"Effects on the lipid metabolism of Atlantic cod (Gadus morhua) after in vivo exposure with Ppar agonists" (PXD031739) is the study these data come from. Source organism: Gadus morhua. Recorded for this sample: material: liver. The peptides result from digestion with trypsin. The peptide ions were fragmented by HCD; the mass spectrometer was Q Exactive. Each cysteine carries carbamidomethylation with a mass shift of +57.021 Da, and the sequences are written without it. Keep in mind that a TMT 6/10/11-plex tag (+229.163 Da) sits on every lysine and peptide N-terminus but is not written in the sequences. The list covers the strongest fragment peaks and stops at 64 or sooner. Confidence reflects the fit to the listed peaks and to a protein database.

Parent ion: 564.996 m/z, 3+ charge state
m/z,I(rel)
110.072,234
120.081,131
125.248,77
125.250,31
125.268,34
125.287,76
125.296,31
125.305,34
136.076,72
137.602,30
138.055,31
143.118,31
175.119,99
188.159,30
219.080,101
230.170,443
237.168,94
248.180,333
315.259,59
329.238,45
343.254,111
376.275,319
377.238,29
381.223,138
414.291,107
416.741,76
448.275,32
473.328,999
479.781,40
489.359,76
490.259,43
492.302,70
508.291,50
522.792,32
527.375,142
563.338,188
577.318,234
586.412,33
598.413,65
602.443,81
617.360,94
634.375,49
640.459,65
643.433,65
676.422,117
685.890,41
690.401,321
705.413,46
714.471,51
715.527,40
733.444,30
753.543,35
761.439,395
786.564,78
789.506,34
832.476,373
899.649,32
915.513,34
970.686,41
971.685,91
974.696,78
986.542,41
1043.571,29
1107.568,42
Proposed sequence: FAELAAM(ox)AGIPK
ID confidence: 99%
Elemental formula: C72[13C]8H131N15[15N]2O20S
Theoretical neutral mass: 1691.9686 Da
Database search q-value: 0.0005
Protein: 10-formyltetrahydrofolate dehydrogenase (aldh1l1, A0A8C5B7S4)
Organism: Gadus morhua
Measured neutral mass: 1691.966 Da
Assigned peaks:
mz,ion
120.081,F immonium
219.080,int(AM(ox))
230.170,whole tag
237.168,y2++
376.275,y1
377.238,b1
448.275,b2
473.328,y2
577.318,b3
586.412,y3
643.433,y4
690.401,b4
714.471,y5
733.444,a5
761.439,b5
832.476,b6
915.513,y7-NH3
1043.571,b9-CH4SO
1107.568,b9